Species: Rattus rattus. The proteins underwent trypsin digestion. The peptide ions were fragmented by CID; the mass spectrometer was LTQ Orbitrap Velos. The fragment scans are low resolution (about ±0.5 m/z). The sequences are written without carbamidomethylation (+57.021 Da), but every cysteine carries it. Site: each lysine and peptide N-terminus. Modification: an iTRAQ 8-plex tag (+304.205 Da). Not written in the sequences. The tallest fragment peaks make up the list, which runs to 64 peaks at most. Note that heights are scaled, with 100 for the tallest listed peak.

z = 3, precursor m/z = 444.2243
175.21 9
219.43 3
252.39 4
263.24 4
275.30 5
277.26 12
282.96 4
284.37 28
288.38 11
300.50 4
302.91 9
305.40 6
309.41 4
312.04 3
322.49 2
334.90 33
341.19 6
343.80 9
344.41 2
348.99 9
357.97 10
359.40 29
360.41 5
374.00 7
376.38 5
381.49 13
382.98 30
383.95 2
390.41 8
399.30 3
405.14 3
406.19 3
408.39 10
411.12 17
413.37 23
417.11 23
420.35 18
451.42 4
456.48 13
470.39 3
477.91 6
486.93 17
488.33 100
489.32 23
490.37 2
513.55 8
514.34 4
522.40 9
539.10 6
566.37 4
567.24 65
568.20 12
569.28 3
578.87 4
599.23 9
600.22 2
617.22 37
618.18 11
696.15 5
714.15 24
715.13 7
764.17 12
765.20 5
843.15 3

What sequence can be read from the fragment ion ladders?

Given a precursor m/z of 444.2243 and a charge of 3+, the neutral mass equals 1329.651 Da.

Reading from the C-terminal end, the y series starts at water plus a proton (19.018):
y1 175.21: +156.19 = R
y2 288.38: +113.17 = L/I
y3 359.40: +71.02 = A
y4 488.33: +128.93 = E
y5 617.22: +128.89 = E
The gap from the last y ion to the whole peptide (MH+) is 713.44, which corresponds to a gap of unknown composition

b series from the N-terminal end, starting value H+ (1.007):
b1 420.35: +419.34 = D with the terminal +304.21
b2 567.24: +146.89 = a mass that would fit F, or M(+15.99)

From b 567.24, y 617.22 and the neutral mass: 147.21 = F

The steps fix D(146.89 Da)FEEALR, where a mass stands for residues that they leave open. I and L are not distinguished.

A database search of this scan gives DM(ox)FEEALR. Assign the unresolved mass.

146.89: M(ox), 147.035 by calculation
Whole peptide: calculated 1329.654 Da, measured 1329.651.

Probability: 99%
Annotation: 175.21 is y1, 288.38 is y2, 309.41 is y5++, 341.19 is y3-H2O, 359.40 is y3, 360.41 is y3 13C, 382.98 is y6++, 413.37 is b4-H2O++, 420.35 is b1, 456.48 is y7++, 486.93 is b5++, 488.33 is y4, 489.32 is y4 13C, 522.40 is b6++, 567.24 is b2, 568.20 is b2 13C, 578.87 is b7++, 617.22 is y5, 618.18 is y5 13C